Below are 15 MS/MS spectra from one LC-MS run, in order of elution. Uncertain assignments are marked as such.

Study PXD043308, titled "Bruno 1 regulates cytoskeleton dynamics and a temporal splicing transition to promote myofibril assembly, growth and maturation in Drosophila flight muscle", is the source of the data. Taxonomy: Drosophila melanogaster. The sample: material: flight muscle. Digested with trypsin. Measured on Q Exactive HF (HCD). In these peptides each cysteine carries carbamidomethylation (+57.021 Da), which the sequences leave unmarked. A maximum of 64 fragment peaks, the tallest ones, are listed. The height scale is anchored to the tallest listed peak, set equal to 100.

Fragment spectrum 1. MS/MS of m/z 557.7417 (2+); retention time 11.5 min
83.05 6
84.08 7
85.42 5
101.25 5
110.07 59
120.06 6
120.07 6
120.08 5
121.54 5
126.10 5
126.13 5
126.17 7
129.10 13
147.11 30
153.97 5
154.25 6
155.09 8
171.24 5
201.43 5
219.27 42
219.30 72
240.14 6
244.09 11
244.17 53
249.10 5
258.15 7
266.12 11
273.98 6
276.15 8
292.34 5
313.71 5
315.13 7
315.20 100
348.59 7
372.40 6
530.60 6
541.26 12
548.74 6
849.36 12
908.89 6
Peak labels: y1 +K (147.11) | y2 +E (276.15) | y7 (849.36) | b2 +HQ (266.12) | y1-H2O (129.10) | y2-H2O (258.15) | b2-NH3 (249.10) | parent-H2O²⁺ (548.74) | imm(K-NH3) (84.08) | imm(H) (110.07)
Proposed sequence: HQNEDSQEK [about even]

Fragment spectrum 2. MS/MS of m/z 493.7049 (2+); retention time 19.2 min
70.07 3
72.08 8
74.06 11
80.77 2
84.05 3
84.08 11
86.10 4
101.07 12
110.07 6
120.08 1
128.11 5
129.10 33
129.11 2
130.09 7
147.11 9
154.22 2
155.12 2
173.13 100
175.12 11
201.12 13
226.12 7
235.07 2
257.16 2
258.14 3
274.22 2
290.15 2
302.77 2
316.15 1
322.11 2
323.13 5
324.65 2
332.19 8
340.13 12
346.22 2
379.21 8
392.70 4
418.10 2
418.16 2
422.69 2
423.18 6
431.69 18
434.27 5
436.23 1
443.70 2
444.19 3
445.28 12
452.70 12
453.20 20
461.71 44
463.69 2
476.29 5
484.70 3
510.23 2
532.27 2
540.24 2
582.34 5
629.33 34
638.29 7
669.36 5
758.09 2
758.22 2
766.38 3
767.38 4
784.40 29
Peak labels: y1 +R (175.12) | y2 +D (290.15) | y3 +Y (453.20) | y4 +S (540.24) | parent-H2O²⁺ (484.70) | imm(R) (129.11)
Proposed sequence: NSMNSYDR [about even]
Probable second peptide in the scan: TVDSHLGQK (2+, m/z 492.76): y1 (147.11) | b2 (201.12) | b3 (316.15) | y3 (332.19) | y4 (445.28) | y5 (582.34) | y6 (669.36) | y7 (784.40)

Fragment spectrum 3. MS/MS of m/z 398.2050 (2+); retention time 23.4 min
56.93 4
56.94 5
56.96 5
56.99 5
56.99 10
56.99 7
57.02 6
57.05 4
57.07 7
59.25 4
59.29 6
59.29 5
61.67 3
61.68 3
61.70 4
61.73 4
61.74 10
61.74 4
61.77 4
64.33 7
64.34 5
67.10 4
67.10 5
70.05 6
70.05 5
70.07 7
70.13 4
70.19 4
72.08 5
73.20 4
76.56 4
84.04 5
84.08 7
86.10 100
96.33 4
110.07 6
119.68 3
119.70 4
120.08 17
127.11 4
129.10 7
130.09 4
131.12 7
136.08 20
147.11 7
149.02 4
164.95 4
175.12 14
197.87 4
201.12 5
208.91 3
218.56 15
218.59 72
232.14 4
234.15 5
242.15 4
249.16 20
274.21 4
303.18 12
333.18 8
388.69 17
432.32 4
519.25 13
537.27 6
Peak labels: y1 +R (175.12) | y2 +G (232.14) | y3 +A (303.18) | y5 +TD (519.25) | a2 (249.16) | imm(L/I) (86.10) | imm(Y) (136.08)
Proposed sequence: IYTDAGR [about even]

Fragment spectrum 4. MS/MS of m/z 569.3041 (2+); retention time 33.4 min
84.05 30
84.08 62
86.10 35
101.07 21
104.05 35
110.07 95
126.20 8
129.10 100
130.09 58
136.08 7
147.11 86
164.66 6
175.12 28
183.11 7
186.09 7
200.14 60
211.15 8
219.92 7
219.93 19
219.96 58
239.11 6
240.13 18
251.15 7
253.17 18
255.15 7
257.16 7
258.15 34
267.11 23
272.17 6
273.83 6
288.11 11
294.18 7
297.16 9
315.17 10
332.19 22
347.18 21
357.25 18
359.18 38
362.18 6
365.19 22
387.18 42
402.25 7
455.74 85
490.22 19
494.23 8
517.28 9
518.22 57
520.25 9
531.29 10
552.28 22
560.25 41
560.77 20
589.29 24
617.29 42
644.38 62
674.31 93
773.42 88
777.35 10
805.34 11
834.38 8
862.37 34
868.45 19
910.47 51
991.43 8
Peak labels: none made
Proposed sequence: none found

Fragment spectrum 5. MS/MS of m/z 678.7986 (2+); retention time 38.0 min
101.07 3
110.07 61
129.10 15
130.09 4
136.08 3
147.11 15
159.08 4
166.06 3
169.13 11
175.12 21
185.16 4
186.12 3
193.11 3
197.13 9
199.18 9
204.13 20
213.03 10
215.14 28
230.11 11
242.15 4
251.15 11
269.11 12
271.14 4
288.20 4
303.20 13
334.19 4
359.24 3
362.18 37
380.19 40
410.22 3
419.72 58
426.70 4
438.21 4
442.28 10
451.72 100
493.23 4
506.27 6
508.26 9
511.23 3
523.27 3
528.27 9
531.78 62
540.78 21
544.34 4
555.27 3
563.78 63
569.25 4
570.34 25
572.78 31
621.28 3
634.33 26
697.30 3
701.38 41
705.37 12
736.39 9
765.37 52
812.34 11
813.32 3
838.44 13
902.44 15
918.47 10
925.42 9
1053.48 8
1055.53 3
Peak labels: none made
Proposed sequence: unknown
A peptide near this m/z would explain some peaks: SAAAHMQDIQVGK (2+, m/z 678.34): y1 (147.11) | b2 (159.08) | y2 (204.13) | b3 (230.11) | y3 (303.20) | b5 (438.21) | y5 (544.34) | b6 (569.25) | b8 (812.34) | y8 (918.47) | b9 (925.42) | b10 (1053.48) | y9 (1055.53)

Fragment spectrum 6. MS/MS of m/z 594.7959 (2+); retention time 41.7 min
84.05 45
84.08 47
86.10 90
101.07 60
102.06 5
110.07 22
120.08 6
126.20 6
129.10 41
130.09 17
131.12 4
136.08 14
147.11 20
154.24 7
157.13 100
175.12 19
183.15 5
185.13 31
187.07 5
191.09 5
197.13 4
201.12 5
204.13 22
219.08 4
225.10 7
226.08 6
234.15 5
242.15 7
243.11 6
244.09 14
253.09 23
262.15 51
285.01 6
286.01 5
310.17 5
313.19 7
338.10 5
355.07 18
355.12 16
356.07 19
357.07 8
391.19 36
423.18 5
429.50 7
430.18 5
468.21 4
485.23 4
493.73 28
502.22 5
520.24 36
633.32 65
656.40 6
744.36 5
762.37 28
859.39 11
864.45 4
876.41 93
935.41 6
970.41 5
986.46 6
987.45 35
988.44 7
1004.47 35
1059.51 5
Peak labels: y1 +K (147.11) | y2 +G (204.13) | y9 (876.41) | y10 +Q (1004.47) | b2 +AI (185.13) | b3 +Q (313.19) | y1-H2O (129.10) | y1-NH3 (130.09) | y10-H2O (986.46) | y10-H2O²⁺ (493.73) | a2 (157.13) | internal IQ (242.15) | imm(Q-NH3) (84.05) | imm(K-NH3) (84.08) | imm(L/I) (86.10) | imm(Q) (101.07)
Proposed sequence: AIQQGSSTPDGK [about even]

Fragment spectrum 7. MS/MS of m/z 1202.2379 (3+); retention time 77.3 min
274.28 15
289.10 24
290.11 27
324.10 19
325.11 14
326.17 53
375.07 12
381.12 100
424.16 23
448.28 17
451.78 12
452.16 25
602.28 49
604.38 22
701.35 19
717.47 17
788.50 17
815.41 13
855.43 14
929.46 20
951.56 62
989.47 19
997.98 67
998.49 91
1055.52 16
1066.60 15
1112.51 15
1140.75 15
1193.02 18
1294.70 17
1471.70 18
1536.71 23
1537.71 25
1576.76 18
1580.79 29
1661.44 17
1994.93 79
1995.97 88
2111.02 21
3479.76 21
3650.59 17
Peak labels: none made
Proposed sequence: unidentified

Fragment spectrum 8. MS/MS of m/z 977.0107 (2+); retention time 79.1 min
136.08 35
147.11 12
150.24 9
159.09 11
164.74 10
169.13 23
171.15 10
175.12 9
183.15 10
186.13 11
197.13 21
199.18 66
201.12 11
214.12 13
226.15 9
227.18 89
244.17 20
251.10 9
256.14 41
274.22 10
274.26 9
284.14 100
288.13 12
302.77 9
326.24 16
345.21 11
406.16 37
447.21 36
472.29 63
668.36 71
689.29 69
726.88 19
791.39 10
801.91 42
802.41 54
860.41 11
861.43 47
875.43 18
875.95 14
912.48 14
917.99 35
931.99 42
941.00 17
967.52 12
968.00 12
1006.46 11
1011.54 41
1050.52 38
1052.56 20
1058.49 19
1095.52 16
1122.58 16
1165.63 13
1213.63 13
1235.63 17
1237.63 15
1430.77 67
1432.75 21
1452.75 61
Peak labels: y1 +K (147.11) | y2 +P (244.17) | b2 +VT (201.12) | b10 (1052.56) | b13 +AGG (1237.63) | b15 +SK (1452.75) | b15²⁺ (726.88) | y2-H2O (226.15) | parent-H2O²⁺ (968.00)
Proposed sequence: VTPPKDETAIAGGSKCPPK [about even]

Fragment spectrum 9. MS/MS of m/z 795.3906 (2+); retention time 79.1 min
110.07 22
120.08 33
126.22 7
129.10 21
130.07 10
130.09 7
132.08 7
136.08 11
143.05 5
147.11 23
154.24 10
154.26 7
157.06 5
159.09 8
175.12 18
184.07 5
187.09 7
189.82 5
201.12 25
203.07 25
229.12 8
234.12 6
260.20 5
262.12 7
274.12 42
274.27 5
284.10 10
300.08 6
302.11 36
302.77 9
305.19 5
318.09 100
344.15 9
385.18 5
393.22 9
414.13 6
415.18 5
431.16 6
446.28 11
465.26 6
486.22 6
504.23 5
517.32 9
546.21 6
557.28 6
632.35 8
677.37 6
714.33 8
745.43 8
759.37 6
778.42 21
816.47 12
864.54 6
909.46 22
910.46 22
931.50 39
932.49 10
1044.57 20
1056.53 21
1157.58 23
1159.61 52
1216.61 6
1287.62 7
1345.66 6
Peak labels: none made
Proposed sequence: not identified
A peptide near this m/z would explain some peaks: DWETFMTNVAFAR (2+, m/z 794.37): y1 (175.12) | b2 (302.11) | y3 (393.22) | y7 (778.42) | y8 (909.46) | y9 (1056.53) | y10 (1157.58)

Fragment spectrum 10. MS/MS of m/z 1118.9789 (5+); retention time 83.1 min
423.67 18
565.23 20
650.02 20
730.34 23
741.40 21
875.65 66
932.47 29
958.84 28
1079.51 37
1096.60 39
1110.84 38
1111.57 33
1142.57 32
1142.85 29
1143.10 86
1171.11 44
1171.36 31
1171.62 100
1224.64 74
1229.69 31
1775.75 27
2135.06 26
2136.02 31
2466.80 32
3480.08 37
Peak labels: none made
Proposed sequence: no confident match

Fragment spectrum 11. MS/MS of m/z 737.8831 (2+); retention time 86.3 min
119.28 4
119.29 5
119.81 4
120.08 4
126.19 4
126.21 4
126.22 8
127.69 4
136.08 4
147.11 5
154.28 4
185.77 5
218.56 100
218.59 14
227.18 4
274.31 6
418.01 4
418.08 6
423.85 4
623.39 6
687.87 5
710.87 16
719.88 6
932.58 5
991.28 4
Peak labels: none made
Proposed sequence: not identified

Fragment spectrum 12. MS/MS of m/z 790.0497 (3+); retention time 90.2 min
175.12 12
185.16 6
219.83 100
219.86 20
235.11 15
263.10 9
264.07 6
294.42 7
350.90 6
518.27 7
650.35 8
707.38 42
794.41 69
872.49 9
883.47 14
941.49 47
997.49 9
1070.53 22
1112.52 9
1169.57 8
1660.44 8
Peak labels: none made
Proposed sequence: unassigned

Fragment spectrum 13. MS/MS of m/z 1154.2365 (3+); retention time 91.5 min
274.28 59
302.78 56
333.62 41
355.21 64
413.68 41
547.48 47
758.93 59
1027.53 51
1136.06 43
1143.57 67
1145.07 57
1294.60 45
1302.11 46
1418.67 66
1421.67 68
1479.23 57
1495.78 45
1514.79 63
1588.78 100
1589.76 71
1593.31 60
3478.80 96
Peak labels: none made
Proposed sequence: no reliable match

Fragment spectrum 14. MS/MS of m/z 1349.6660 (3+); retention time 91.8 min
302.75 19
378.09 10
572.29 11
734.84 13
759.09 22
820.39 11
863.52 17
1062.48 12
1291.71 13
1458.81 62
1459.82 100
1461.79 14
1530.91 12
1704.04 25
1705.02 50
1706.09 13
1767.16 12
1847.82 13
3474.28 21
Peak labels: none made
Proposed sequence: unidentified

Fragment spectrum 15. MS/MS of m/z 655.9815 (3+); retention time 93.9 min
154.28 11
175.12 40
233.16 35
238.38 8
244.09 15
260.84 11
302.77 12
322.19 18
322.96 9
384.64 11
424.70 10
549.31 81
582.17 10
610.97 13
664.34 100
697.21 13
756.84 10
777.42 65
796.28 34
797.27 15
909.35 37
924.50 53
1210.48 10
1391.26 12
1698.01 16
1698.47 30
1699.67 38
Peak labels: none made
Proposed sequence: unknown